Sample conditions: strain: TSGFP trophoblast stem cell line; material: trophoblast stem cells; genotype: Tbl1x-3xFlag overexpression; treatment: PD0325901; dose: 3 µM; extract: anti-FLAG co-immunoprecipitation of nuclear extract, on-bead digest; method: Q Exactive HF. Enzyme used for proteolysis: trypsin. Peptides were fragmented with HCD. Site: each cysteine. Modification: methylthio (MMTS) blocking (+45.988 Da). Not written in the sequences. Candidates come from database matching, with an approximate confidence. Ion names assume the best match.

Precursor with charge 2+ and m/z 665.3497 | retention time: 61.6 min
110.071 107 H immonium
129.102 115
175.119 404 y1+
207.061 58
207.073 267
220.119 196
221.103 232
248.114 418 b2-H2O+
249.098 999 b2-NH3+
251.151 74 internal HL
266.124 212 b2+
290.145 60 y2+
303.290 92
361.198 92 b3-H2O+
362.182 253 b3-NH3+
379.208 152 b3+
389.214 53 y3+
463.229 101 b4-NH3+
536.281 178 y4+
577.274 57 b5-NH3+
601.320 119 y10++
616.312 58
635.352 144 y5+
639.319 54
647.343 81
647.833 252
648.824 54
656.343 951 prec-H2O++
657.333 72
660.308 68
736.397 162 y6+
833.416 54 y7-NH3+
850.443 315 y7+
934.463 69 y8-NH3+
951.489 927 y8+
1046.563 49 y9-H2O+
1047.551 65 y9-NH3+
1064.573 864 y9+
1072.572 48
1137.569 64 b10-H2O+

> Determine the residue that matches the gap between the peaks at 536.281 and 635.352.
With a residue mass of 99.068, valine (V) matches the gap of 99.071.

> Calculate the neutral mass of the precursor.
Taking the proton mass 1.00728 off the m/z and then multiplying by 2 gives 1328.685 Da.

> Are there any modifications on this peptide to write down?
No.

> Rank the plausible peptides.
QHLTNTVFVDR
Conf.: confident, 99%

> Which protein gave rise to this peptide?
Serine and arginine-rich splicing factor 11 (Srsf11, E9Q6E5), residues 121 to 131.

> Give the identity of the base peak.
The peak at m/z 249.098 is the ion b2-NH3+, which here means the first 2 residues (QH), charge 1+ after loss of ammonia.

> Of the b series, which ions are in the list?
b2 and b3.

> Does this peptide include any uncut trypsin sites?
No.